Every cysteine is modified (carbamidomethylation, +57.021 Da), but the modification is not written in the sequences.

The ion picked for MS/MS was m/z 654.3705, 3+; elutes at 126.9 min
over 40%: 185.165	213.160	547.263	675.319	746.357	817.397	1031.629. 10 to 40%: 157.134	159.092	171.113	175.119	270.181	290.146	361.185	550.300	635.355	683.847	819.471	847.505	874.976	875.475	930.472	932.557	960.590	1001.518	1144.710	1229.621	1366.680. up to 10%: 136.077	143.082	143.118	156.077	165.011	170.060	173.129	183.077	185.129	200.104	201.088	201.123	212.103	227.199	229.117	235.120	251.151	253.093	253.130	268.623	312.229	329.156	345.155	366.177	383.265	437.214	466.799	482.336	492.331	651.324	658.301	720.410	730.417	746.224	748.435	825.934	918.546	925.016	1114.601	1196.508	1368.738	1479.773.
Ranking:
  IVVAVLHDLALAAQWADR | 0.99
PTMs: none
Mass error: +0.1 ppm
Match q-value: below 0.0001
Source protein: ABC transporter related protein (Pden_2569, A1B562)
Location: 188-205
Species: Paracoccus denitrificans
Measured neutral mass: 1960.090 Da
Assigned peaks: 175.119 -> y1, 290.146 -> y2, 361.185 -> y3, 547.263 -> y4, 675.319 -> y5, 746.357 -> y6, 817.397 -> y7, 930.472 -> y8, 1001.518 -> y9, 1114.601 -> y10, 1229.621 -> y11, 1366.680 -> y12, 683.847 -> y12^2, 1479.773 -> y13, 874.976 -> y16^2, 213.160 -> b2, 312.229 -> b3, 383.265 -> b4, 482.336 -> b5, 847.505 -> b8, 960.590 -> b9, 1031.629 -> b10, 1144.710 -> b11, 658.301 -> y5-NH3, 329.156 -> y5-H2O^2, 185.165 -> a2, 143.082 -> int. AA, 143.118 -> int. VA-CO, 157.134 -> int. LA-CO, 171.113 -> int. VA, 185.129 -> int. LA, 200.104 -> int. AQ, 201.123 -> int. DL-CO, 229.117 -> int. DL, 251.151 -> int. LH, 253.093 -> int. HD, 270.181 -> int. VVA, 366.177 -> int. LHD, 437.214 -> int. HDLA, 159.092 -> Imm-W, 875.475 -> y16^2 iso1

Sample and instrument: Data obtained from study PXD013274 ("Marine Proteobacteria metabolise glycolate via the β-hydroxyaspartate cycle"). The sample was obtained from Paracoccus denitrificans PD1222. Conditions of this sample: strain: PD1222; material: cells; time: mid-exponential phase; extract: SDS lysate, tryptic peptides (SP3). Proteolysis was carried out with trypsin. Instrument of acquisition: Q Exactive.